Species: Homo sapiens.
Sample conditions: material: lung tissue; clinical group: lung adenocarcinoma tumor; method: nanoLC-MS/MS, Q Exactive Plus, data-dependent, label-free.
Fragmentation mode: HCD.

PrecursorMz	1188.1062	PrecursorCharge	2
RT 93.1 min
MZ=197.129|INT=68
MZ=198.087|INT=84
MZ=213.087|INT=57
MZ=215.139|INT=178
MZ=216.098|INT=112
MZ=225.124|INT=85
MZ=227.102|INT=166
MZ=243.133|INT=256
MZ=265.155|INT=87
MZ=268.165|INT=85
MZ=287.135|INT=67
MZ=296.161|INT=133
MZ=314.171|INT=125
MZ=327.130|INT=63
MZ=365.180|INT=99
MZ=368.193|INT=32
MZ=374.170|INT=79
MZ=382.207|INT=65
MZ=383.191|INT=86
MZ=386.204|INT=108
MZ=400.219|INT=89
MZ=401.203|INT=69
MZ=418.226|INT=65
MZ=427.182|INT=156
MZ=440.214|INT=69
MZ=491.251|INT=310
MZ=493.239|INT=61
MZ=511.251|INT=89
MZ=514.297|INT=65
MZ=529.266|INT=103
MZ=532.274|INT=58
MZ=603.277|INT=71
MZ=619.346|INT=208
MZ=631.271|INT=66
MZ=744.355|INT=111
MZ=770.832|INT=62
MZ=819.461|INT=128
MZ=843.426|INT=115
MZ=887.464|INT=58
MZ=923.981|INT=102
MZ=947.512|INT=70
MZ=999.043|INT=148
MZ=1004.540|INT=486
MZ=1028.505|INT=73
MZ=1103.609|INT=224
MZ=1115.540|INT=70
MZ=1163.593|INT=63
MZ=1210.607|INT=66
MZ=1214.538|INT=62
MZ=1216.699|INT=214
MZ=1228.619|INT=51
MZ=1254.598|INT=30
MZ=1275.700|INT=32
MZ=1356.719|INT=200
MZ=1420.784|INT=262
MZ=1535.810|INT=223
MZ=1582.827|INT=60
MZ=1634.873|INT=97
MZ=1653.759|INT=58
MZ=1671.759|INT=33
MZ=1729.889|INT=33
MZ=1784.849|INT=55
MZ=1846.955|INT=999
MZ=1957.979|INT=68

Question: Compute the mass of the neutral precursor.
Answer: Result 2374.198 Da; calc: (m/z − 1.00728) × 2.

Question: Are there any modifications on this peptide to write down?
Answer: Negative.

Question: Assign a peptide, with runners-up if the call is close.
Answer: ELASQPDVDGFLVGGASLKPEFV - 0.99

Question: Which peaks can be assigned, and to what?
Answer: 1846.96 y18 | 1004.54 y10 | 491.25 y4 | 1420.78 y14 | 243.13 b2 | 1103.61 y11 | 1535.81 y15 | 1216.70 y12 | 619.35 y5 | 215.14 a2 | 227.10 int PE | 427.18 int PDVD | 296.16 b3-H2O | 819.46 y7 | 314.17 b3 | 216.10 int SQ | 529.27 b5 | 923.98 y18++ | 1634.87 y16 | 400.22 int LASQ | 511.25 b5-H2O | 265.16 y2 | 383.19 b4-H2O | 225.12 b2-H2O | 198.09 int SQ-H2O | 374.17 int PEF | 947.51 y9 | 401.20 b4 | 440.21 int QPDV | 1957.98 y19-NH3 | 287.14 int ASQ | 631.27 int PDVDGF | 213.09 int PD | 1254.60 b12-H2O

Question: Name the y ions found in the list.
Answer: y2, y4, y5, y7, y9, y10, y11, y12, y14, y15, y16 and y18.

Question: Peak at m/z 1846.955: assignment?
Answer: The ion y18 gives the peak at m/z 1846.955; it corresponds to the last 18 residues (PDVDGFLVGGASLKPEFV), charge 1+.

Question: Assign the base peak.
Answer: Peak m/z 1846.955 -> y18: the last 18 residues (PDVDGFLVGGASLKPEFV), charge 1+.